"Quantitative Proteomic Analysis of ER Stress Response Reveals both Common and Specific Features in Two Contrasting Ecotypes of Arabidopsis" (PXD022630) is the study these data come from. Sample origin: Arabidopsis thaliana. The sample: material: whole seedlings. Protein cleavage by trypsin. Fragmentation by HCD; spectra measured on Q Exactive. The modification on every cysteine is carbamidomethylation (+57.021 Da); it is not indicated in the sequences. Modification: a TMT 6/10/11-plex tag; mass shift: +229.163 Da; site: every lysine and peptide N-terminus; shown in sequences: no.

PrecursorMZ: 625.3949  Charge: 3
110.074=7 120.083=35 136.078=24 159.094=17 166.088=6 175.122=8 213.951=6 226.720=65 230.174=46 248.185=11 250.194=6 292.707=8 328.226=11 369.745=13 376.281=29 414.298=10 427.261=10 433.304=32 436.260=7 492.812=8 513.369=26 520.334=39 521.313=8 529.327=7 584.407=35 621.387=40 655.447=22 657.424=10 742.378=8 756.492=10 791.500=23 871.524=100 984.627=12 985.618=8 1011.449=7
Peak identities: b7 871.524, cleaved tag 230.174, y4 621.387, y3 520.334, b4 584.407, y2 433.304, y1 376.281, b3 513.369, y6 791.500, b5 655.447, b2 414.298, b6 756.492
Possible peptides: {"ALVAATDLVGLTSGK": 0.99}
Modifications: only the fixed ones
Molecular formula: C78[13C]8H150N18[15N]2O25
Theoretical neutral mass: 1873.1290 Da
Matched intensity: 58%
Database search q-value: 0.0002
Order not fixed by the main ion series: A1-L2, L8-V9, G10-L11